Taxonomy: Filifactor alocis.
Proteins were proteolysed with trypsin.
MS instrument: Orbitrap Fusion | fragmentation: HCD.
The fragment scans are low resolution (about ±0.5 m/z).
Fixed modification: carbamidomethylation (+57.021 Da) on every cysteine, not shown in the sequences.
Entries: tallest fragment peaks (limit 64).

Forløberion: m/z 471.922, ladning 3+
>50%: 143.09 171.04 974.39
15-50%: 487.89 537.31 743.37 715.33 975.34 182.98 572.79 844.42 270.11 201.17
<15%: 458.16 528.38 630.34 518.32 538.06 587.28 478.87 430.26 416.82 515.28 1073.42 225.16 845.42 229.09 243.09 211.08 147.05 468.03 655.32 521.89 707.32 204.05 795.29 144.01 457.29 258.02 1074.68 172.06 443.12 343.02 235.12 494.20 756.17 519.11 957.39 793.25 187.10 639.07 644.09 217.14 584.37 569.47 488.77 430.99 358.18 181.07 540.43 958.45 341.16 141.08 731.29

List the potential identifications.
AVVAVDGFHTVNGK (prob. 0.99)

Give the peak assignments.
143.09 [a2], 171.04 [b2], 974.39 [y9], 487.89 [y9^2], 537.31 [y10^2], 975.34 [y9+i], 572.79 [y11^2], 270.11 [b3], 528.38 [y10-H2O^2], 518.32 [y5], 478.87 [y9-H2O^2], 430.26 [y8^2], 1073.42 [y10], 147.05 [y1], 655.32 [y6], 204.05 [y2], 957.39 [y9-NH3], 187.10 [y2-NH3], 341.16 [b4]